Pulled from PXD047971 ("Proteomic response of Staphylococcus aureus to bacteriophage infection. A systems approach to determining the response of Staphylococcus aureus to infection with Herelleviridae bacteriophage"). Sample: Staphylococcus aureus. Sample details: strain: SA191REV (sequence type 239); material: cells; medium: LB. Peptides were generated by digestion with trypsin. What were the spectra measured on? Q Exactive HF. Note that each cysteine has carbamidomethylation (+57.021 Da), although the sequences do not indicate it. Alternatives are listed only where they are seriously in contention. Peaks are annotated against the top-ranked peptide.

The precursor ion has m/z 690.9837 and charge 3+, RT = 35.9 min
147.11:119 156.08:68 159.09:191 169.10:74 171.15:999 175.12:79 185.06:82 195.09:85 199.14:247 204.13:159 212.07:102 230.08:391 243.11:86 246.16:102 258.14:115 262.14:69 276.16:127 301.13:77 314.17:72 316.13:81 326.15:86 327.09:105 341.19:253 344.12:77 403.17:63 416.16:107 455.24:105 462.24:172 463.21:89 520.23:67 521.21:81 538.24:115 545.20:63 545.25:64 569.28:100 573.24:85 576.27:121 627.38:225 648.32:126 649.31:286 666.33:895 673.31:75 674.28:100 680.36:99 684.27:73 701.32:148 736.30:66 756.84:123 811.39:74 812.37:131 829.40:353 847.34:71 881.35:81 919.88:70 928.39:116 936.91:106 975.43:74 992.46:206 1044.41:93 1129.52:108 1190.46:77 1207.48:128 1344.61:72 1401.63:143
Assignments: 147.11 y1 | 171.15 a2 | 195.09 internal-HG | 199.14 b2 | 204.13 y2 | 230.08 internal-DN | 243.11 internal-NQ | 301.13 internal-HY | 314.17 b3 | 326.15 internal-PNN | 341.19 y3 | 344.12 internal-DNN | 455.24 y4 | 463.21 internal-PNNH | 520.23 internal-PNNHG | 569.28 y5 | 649.31 y6-NH3 | 666.33 y6 | 701.32 y13 2+ | 756.84 y14-NH3 2+ | 812.37 y7-NH3 | 829.40 y7 | 928.39 y17-NH3 2+ | 936.91 y17 2+ | 975.43 y8-NH3 | 992.46 y8 | 1129.52 y9 | 1344.61 y12 | 1401.63 y13
Possible peptides:
* VVDNNQGGGTHYYPNNHGK, confident, 99%
Share of listed intensity explained: 63%; Cleavages seen: 13 of 18; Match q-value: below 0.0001; Measured neutral mass: 2069.929 Da; Order not fixed by the main ion series: N4-Q6, G8-T10